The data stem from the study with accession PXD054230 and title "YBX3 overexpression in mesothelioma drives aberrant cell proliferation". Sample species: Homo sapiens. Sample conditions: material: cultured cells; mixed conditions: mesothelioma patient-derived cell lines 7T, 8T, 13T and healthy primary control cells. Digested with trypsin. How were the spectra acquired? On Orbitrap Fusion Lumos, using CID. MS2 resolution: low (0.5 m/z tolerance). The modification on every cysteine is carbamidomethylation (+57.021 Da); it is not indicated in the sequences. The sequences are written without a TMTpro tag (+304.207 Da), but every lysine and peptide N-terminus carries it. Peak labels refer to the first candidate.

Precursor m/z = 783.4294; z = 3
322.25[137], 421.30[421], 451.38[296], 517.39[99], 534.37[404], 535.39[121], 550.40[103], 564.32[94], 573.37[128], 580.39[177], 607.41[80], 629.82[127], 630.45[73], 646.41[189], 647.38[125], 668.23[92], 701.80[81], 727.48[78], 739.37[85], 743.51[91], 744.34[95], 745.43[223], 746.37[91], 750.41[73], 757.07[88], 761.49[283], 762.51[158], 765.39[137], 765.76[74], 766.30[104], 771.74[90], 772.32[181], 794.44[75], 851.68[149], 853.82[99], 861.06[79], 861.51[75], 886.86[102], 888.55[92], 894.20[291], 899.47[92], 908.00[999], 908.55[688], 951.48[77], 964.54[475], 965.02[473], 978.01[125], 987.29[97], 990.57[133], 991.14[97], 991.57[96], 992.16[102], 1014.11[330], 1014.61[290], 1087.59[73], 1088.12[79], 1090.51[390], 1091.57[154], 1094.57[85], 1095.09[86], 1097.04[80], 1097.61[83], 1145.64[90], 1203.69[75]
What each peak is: 322.25 y2+ +FR, 421.30 y3+ +V, 534.37 y4+ +I, 761.49 y6+ +NI, 1090.51 y9+ +DDV, 1203.69 y10+ +I, 517.39 b2+ +VI, 646.41 b3+ +E, 1145.64 b8+, 629.82 b9++ +I, 794.44 b12++ +DDV, 851.68 b13++ +N, 908.00 b14++ +I, 964.54 b15++ +I, 1014.11 b16++ +V, 1087.59 b17++ +F, 630.45 y5-NH3+, 743.51 y6-H2O+, 727.48 b4-H2O+, 888.55 a6+, 535.39 y4+ isotope, 762.51 y6+ isotope, 1091.57 y9+ isotope
Assignment: VIEVGNNDIDDVNIIVFR
Match probability: 0.99
Mods: only the fixed ones
Formula: C98[13C]7H171N25[15N]2O33
Backbone bonds with an ion: 10 of 17
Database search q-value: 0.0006
Measured neutral mass: 2347.266 Da